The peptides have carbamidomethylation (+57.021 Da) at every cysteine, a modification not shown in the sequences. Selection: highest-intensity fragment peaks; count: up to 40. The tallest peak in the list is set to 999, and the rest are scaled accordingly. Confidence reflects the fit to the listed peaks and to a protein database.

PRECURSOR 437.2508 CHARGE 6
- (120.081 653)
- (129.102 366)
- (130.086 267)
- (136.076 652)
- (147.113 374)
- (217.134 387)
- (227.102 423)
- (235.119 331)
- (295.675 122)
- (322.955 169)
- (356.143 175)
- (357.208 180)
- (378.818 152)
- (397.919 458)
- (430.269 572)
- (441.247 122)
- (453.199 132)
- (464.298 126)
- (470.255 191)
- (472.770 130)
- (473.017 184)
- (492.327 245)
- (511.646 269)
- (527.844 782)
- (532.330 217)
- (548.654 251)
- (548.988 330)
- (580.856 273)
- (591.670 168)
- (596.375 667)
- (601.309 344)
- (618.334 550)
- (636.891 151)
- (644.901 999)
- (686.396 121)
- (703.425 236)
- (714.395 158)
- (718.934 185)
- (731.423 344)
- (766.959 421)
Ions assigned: 120.081: immonium F | 129.102: y1-18 | 130.086: y1-17 | 136.076: immonium Y | 147.113: y1 | 227.102: int. PE | 235.119: int. PH | 356.143: int. PEE | 357.208: b6-18(2+) | 397.919: y11(3+) | 430.269: y12(3+) | 453.199: int. PEEP | 470.255: b8-18(2+) | 492.327: y9(2+) | 511.646: y14(3+) | 527.844: y10(2+) | 596.375: y11(2+) | 601.309: b5-17 | 618.334: b5 | 644.901: y12(2+) | 703.425: a6 | 714.395: b6-17 | 731.423: b6 | 766.959: y14(2+)
Sequences that fit: {"QARVYLPEEPFPHAALVRAGRLK": 0.90}
Chemical formula: C120H192N36O30
Precursor mass error: +0.2 ppm
Bonds covered: 8 of 22
Protein: Integrator complex subunit 9 (LOC113500943, A0A7E5WAJ5)
Taxon: Trichoplusia ni
Neutral mass: 2617.461 Da

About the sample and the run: Species sampled: Trichoplusia ni. Sample conditions: strain: High Five cells; material: purified recombinant human UBR4/KCMF1/CALM1 complex with copurified insect proteins; extract: HisTrap affinity and size-exclusion purification. Protease used: trypsin. Tandem mass spectra were obtained on Orbitrap Exploris 480 by means of HCD fragmentation.